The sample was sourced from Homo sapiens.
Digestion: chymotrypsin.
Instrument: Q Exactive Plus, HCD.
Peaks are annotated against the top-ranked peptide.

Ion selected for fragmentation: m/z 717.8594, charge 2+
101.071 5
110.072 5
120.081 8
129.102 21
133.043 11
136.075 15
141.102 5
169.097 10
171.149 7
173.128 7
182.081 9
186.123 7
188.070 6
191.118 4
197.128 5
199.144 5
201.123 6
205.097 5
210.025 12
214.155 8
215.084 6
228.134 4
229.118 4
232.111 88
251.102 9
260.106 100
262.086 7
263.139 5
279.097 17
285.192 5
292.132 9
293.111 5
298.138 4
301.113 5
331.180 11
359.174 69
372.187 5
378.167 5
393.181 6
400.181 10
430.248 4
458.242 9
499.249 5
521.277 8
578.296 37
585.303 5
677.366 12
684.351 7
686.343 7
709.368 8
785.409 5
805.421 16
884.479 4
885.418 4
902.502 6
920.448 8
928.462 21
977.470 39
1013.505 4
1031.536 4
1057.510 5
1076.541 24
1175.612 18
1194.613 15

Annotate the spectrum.
133.043 = a1 | 171.149 = VV-28 internal | 186.123 = GK internal | 199.144 = VV internal | 228.134 = GAV internal | 232.111 = a2 | 260.106 = b2 | 262.086 = TC[Carbamidomethyl] internal | 285.192 = VGK internal | 292.132 = y2 | 301.113 = GDGA internal | 331.180 = a3 | 359.174 = b3 | 393.181 = y3 | 430.248 = a4 | 458.242 = b4 | 521.277 = y4 | 578.296 = y5 | 677.366 = y6 | 805.421 = y8 | 920.448 = y9 | 977.470 = y10 | 1076.541 = y11 | 1175.612 = y12

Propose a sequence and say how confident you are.
C[Carbamidomethyl]VVVGDGAVGKTC[Carbamidomethyl]L - 0.99

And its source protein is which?
Cell division control protein 42 homolog (CDC42, P60953), residues 6 to 19 (shared; other genes: 6).